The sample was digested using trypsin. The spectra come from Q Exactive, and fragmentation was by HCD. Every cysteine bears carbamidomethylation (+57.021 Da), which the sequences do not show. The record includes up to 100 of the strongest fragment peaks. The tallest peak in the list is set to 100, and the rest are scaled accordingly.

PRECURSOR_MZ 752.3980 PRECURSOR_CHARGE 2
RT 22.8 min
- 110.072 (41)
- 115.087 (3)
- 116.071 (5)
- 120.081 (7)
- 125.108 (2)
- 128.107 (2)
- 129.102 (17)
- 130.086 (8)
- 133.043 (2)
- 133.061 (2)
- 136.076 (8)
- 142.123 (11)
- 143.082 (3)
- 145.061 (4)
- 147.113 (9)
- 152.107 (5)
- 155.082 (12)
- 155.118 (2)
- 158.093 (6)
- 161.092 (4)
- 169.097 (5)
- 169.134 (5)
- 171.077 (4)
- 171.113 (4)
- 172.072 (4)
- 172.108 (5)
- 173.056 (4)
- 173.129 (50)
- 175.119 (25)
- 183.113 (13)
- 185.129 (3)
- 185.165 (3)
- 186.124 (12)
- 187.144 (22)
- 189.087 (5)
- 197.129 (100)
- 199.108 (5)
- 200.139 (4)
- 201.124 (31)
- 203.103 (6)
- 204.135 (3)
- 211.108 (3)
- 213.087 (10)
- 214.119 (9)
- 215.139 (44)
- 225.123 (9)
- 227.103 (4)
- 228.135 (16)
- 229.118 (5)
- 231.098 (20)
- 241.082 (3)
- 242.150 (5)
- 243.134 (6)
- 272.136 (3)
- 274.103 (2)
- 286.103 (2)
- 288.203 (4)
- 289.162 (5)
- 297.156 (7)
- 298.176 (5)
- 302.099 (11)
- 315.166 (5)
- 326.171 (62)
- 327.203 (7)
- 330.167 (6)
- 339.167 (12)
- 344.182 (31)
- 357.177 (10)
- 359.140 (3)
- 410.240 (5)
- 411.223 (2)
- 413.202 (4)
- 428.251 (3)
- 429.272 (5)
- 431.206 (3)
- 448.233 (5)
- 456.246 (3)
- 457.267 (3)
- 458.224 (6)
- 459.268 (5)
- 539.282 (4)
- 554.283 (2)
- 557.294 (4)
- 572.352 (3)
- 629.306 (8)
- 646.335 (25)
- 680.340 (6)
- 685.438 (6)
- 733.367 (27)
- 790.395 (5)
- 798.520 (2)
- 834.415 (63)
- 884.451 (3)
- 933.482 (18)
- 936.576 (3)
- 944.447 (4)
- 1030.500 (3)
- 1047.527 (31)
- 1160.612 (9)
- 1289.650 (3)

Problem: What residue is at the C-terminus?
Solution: Arginine, i.e. R.

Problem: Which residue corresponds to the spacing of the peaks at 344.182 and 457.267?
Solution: Gap: 113.085 | Match: leucine or isoleucine (L/I) | Residue mass: 113.084

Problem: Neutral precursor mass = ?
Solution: The m/z less the proton mass (1.00728), all multiplied by 2, is 1502.781 Da.

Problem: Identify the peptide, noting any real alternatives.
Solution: LTEINVTSPTCIR
Estimated probability: 0.99

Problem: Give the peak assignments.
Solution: 133.043 imm(C(cam)), 158.093 y1-NH3, 161.092 internal-TS-CO, 171.077 internal-TS-H2O, 171.113 internal-PT-CO, 173.129 internal-VT-CO, 175.119 y1, 183.113 internal-VT-H2O, 186.124 internal-NV-CO, 187.144 a2, 189.087 internal-TS, 197.129 b2-H2O, 199.108 internal-PT, 200.139 internal-IN-CO, 201.124 internal-VT, 203.103 internal-TE-CO, 213.087 internal-TE-H2O, 214.119 internal-NV, 215.139 b2, 225.123 internal-EI-H2O, 228.135 internal-IN, 231.098 internal-TE, 243.134 internal-EI, 288.203 y2, 297.156 internal-NVT-H2O, 315.166 internal-NVT, 326.171 b3-H2O, 327.203 internal-INV, 339.167 internal-EIN-H2O, 344.182 b3, 357.177 internal-EIN, 359.140 internal-PTC, 428.251 internal-INVT, 429.272 a4, 431.206 y3-NH3, 448.233 y3, 456.246 internal-EINV, 457.267 b4, 458.224 internal-TEIN, 554.283 b5-NH3, 629.306 y5-NH3, 646.335 y5, 733.367 y6, 834.415 y7, 933.482 y8, 1030.500 y9-NH3, 1047.527 y9, 1160.612 y10, 1289.650 y11

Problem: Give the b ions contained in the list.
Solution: b2, b3 and b4.

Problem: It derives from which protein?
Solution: Glutathione synthetase (gshB, A0A289G7Z4), residues 279 to 291.

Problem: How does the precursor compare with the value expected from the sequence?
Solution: Calculation gives m/z 752.3954, hence an error of +3.4 ppm.

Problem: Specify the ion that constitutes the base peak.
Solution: Ion: b2-H2O. m/z: 197.129. Corresponds to the first 2 residues (LT), charge 1+ after loss of water.